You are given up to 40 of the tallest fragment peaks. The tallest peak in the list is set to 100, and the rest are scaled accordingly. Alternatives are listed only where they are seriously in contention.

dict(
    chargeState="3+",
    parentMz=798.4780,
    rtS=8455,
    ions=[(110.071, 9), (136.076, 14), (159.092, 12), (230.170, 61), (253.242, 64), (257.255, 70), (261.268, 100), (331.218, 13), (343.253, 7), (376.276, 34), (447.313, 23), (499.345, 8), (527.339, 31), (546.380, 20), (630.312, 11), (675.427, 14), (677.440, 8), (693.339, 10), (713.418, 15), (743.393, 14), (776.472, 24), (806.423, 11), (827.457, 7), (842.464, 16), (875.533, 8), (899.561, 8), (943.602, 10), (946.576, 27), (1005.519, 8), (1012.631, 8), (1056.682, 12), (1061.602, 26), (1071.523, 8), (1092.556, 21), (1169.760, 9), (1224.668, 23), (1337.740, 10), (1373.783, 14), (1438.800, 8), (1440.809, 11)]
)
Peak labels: y1 = 376.276, y2 = 447.313, y3 = 546.380, y4 = 675.427, y5 = 776.472, y7 = 946.576, y8 = 1061.602, y9 = 1224.668, y10 = 1337.740, b4 = 943.602, b5 = 1056.682, b6 = 1169.760, Y immonium = 136.076, whole tag = 230.170
Peptide matches:
1) [+229.1629]-VK[+229.1629]EQLLYN[+0.9840]GITEVAK[+229.1629] | 0.99
Monoisotopic mass: 2392.4186 Da | Mass error: -2.7 ppm | Share of listed intensity explained: 38% | Bond coverage: 10 of 14 | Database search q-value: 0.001 | From protein: Myosin III (MGAL_10B073087, A0A8B6BZR5) | Protein positions: 408-422 | Residues the ladder does not order: V1-Q4, G9-I10

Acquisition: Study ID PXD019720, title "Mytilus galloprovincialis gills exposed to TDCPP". Source species: Mytilus galloprovincialis. The sample: run type: fraction series; material: gills; mixed conditions: control, solvent control (acetone) and TDCPP 10 µg/L at 7 and 28 days; extract: high pH reversed-phase peptide fraction; fraction: fraction 5. Digestion of the proteins employed trypsin. These spectra were measured on LTQ Orbitrap Elite.